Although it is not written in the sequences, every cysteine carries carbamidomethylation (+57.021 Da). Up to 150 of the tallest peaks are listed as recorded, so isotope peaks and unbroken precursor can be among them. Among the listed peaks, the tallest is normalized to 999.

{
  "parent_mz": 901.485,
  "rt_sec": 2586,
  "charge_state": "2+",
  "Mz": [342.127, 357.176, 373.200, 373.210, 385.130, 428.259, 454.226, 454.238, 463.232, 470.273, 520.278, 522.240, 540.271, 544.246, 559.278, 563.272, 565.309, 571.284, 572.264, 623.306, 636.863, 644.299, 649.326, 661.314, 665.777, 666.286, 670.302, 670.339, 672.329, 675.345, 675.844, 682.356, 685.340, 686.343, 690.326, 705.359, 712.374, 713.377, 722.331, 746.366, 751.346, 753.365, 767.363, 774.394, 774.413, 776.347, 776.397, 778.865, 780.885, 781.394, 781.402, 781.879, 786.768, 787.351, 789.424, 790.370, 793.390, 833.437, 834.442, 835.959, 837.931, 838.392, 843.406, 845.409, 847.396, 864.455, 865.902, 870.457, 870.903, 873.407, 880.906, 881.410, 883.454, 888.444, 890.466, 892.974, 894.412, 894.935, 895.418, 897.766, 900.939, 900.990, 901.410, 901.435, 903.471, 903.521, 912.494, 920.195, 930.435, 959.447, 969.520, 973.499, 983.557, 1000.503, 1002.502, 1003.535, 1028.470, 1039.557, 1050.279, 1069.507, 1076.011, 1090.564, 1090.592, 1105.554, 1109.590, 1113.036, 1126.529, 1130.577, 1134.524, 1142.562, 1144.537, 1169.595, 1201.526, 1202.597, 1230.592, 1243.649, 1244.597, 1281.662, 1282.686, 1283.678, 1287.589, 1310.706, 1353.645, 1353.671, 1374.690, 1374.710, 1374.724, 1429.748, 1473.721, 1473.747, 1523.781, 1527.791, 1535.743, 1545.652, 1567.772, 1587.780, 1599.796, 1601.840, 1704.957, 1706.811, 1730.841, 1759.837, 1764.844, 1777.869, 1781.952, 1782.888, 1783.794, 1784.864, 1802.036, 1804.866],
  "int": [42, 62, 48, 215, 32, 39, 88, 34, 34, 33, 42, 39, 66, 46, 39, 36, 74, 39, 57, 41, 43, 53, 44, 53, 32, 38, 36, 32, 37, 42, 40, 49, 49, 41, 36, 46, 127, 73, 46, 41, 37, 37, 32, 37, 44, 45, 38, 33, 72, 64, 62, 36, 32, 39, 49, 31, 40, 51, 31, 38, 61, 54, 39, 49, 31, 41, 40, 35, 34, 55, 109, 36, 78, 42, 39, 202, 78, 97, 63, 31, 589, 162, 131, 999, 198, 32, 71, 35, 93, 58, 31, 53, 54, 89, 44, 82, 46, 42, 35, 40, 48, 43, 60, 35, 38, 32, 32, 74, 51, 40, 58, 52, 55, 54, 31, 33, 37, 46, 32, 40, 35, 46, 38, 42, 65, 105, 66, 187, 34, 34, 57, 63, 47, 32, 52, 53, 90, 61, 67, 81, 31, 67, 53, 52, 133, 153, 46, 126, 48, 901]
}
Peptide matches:
#1 KIADHFSIGAELFPEK (99%)
PTMs: none | Explained intensity: 15% | Backbone bonds with an ion: 10 of 15 | Precursor neutral mass: 1800.955 Da | Residues the ladder does not order: K1-I2, A3-D4, A10-E11, P14-K16
Annotation:
y3	373.210
y4	520.278
b5	565.309
b6	712.374
b6 M+1	713.377
y14++	780.885
b7-H2O	781.402
y7	833.437
y7 M+1	834.442
y8	890.466
precursor-NH3++	892.974
b8	912.494
b9	969.520
y9	1003.535
y10	1090.564
b11	1169.595
b12	1282.686
y12	1374.710
b13	1429.748

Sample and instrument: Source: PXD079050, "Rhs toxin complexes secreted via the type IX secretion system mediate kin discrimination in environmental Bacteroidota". The biological material was derived from Chryseobacterium nematophagum. Experimental condition: material: culture supernatant (secreted proteins); time: overnight culture; extract: TCA precipitation. Peptides were produced with trypsin as the protease. Instrument for these spectra: timsTOF HT.